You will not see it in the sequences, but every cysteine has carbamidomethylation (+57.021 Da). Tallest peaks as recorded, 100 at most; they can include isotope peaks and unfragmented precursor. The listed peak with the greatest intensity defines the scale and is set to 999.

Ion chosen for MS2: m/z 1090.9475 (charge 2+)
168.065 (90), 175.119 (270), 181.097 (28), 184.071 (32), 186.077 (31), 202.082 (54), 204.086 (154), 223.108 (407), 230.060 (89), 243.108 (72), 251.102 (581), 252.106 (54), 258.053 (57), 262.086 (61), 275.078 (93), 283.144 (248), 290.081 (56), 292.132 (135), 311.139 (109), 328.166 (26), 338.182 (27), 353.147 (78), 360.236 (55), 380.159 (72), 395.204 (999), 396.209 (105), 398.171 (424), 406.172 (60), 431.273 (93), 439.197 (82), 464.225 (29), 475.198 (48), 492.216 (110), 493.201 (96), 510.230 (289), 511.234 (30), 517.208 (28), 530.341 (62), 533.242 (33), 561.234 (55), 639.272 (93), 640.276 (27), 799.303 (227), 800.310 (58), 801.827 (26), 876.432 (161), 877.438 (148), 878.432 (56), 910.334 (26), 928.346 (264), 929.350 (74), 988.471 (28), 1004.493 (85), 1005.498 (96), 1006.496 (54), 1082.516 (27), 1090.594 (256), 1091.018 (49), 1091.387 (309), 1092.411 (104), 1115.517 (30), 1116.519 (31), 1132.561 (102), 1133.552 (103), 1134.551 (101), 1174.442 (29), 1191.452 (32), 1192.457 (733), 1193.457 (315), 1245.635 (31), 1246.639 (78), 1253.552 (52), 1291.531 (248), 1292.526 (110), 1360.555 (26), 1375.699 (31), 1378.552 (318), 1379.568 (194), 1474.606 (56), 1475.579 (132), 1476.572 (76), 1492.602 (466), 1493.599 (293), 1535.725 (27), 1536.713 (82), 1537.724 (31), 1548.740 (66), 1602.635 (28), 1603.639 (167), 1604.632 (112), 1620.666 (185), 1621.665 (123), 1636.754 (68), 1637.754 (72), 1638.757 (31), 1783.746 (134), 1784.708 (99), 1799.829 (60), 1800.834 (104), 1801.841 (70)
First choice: SYFYQNSVTYECEN[Deamidated]GYR (prob. 99%)
PTMs: deamidation on N14; Precursor mass error: +0.5 ppm; Share of listed intensity explained: 68%; Backbone bonds with an ion: 14 of 16; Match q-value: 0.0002; Protein: Sushi, von Willebrand factor type A, EGF and pentraxin domain-containing protein 1 (DPMN_082738, A0A9D3Y9T2); Taxon: Dreissena polymorpha; Neutral mass: 2179.880 Da; Residues whose order the peaks leave open: S1-Y2, T9-Y10
Marked peaks: y_3+ (395.204), y_9+ (1192.457), b_2+ (251.102), y_12+ (1492.602), b_3+ (398.171), a_2+ (223.108), y_11+ (1378.552), y_9+ 13C (1193.457), y_12+ 13C (1493.599), y_4+ (510.230), y_1+ (175.119), y_7+ (928.346), YF-CO internal (283.144), y_10+ (1291.531), y_6+ (799.303), y_13+ (1620.666), y_13-NH3+ (1603.639), y_12-NH3+ (1475.579), y_13+ 13C (1621.665), y_13-NH3+ 13C (1604.632), y_10+ 13C (1292.526), y_4-H2O+ (492.216), YF internal (311.139), y_3+ 13C (396.209), y_4-NH3+ (493.201), y_5+ (639.272), FYQ internal (439.197), y_12-NH3+ 13C (1476.572), y_7+ 13C (929.350), QN internal (243.108), b_3-H2O+ (380.159), EC-CO internal (262.086), YQN internal (406.172), y_6+ 13C (800.310), EC internal (290.081), b_4+ (561.234), b_2+ 13C (252.106), NS internal (202.082), b_10+ (1253.552), a_4+ (533.242), NS-H2O internal (184.071), y_4+ 13C (511.234), y_9-H2O+ (1174.442), y_13-H2O+ (1602.635), y_2+ (338.182), y_5+ 13C (640.276), y_11-H2O+ (1360.555), y_7-H2O+ (910.334), y_13-H2O++ (801.827)

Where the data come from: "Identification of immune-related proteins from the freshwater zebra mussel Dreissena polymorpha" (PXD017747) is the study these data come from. Species: Dreissena polymorpha. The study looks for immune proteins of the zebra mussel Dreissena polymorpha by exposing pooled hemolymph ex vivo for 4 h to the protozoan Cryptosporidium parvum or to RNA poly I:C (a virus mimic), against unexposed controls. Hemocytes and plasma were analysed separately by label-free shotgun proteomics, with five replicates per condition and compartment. The digestion used trypsin. Spectrometer: Q Exactive HF.